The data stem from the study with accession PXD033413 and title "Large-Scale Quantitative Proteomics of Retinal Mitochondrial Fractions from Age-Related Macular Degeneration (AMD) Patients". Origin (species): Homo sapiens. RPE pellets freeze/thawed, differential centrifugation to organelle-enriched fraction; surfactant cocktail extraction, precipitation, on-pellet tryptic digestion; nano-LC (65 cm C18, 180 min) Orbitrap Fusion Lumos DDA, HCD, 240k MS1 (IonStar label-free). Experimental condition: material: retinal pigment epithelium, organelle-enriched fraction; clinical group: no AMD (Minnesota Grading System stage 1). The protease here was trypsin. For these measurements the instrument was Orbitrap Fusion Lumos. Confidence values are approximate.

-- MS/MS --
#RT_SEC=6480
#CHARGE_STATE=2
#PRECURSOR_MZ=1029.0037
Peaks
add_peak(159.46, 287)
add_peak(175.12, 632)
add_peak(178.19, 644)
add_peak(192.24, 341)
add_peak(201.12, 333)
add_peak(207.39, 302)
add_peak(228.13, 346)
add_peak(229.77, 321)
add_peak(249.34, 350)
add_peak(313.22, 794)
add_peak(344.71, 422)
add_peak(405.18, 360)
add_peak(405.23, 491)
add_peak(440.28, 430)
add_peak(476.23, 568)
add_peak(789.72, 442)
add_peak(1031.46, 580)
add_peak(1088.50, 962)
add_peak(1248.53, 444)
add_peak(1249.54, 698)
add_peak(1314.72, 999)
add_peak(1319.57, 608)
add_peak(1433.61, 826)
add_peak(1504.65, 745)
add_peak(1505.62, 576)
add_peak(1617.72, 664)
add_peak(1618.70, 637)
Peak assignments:
175.12 y1
476.23 y3
1031.46 y8
1088.50 y9
1248.53 y10
1319.57 y11
1433.61 y12
1504.65 y13
1617.72 y14
228.13 b3
440.28 b5
Sequences that fit:
1. LGGIVLANAC(+57.02)GPC(+57.02)IGQWDR	99%
Modified residues: carbamidomethylation on C10 and carbamidomethylation on C13 | Elemental formula: C88H141N27O26S2 | Cleavages seen: 10 of 18 | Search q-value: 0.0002 | Protein: Aconitate hydratase, mitochondrial (ACO2, Q99798) | Specificity: one end was not made by the enzyme